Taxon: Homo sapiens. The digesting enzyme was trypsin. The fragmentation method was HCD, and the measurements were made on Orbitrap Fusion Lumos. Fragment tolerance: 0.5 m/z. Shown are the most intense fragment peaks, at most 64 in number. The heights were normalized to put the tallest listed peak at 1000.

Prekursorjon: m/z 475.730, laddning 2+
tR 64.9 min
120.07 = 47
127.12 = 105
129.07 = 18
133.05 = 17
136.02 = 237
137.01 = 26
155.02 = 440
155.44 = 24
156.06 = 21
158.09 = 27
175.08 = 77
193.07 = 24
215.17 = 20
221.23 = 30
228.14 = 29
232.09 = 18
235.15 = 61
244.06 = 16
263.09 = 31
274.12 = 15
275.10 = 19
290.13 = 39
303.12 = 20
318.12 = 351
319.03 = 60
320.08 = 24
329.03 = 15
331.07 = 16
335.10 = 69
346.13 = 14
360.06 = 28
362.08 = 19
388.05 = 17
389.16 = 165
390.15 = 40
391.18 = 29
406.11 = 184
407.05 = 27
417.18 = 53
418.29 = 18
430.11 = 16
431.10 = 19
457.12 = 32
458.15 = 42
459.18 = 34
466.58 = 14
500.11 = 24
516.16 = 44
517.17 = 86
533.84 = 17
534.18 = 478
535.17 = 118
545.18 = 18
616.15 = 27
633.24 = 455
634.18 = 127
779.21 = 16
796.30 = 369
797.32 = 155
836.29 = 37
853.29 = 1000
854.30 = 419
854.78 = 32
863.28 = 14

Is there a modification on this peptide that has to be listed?
Yes: carbamidomethylation on C7.

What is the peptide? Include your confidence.
PGYVQAC[Carbamidomethyl]R (high, 99%)

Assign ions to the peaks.
* 127.12 = a2
* 136.02 = Y immonium
* 155.02 = b2
* 158.09 = y1-NH3
* 175.08 = y1
* 290.13 = a3
* 318.12 = b3
* 335.10 = y2
* 389.16 = a4 or y3-NH3
* 406.11 = y3
* 407.05 = y3 iso1
* 417.18 = b4
* 418.29 = b4 iso1
* 516.16 = y4-H2O
* 517.17 = y4-NH3 or a5
* 534.18 = y4
* 535.17 = y4 iso1
* 545.18 = b5
* 633.24 = y5
* 634.18 = y5 iso1
* 796.30 = y6
* 797.32 = y6 iso1
* 836.29 = y7-NH3
* 853.29 = y7
* 854.30 = y7 iso1

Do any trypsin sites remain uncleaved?
No.